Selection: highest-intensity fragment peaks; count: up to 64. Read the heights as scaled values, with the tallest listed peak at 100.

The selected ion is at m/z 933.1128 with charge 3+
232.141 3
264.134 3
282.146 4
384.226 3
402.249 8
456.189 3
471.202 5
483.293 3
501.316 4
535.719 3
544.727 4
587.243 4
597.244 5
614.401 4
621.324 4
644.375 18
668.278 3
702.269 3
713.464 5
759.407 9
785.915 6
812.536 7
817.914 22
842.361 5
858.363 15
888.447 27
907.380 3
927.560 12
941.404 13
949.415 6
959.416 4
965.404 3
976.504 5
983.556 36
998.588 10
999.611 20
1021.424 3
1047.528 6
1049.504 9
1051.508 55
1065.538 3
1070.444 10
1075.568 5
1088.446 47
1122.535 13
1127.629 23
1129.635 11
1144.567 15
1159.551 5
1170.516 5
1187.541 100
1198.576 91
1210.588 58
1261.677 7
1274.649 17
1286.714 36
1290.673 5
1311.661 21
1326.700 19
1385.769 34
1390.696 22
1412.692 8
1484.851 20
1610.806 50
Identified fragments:
y2 +GR: 232.141
y6: 644.375
y7 +D: 759.407
y8 +E: 888.447
y9 +Y: 1051.508
y10 +F: 1198.576
y11 +I: 1311.661
y12 +T: 1412.692
y14 +PT: 1610.806
b5: 587.243
b6 +N(deam): 702.269
b8 +GV: 858.363
b9 +T: 959.416
b10 +E: 1088.446
b10++: 544.727
b21++: 1170.516
b9-H2O: 941.404
b9-H2O++: 471.202
b10-H2O: 1070.444
b10-H2O++: 535.719
What it could be:
  C(cam)FAHAN(deam)GVTEVPTTIFYEDGELLGR, 98%
Formula: C124H185N31O41S
Monoisotopic mass: 2796.3065 Da
Intensity explained: 40%
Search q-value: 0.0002
Protein match: Glutaredoxin domain-containing protein (BN1205_035940, B9PNS0)
Position in protein: 65-89
Taxon: Toxoplasma gondii
Order taken from the database: C1-A5, G7-V8, P12-T13, G20-E21, G24-R25

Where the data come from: Organisms in this study: Homo sapiens and Toxoplasma gondii RH. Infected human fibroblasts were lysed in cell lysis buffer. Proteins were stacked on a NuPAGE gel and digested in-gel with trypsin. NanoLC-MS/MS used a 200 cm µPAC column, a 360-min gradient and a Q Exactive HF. Sample details: strain: RH AP2XII-1 mAID / AP2XI-2 mAID; material: infected human foreskin fibroblast cells; genotype: AP2XII-1 and AP2XI-2 conditional double knockdown (auxin-inducible degron); treatment: indole-3-acetic acid (AP2 depletion); time: 48 h; medium: DMEM with 10% fetal bovine serum. The digestion used trypsin. MS/MS acquired on Q Exactive HF.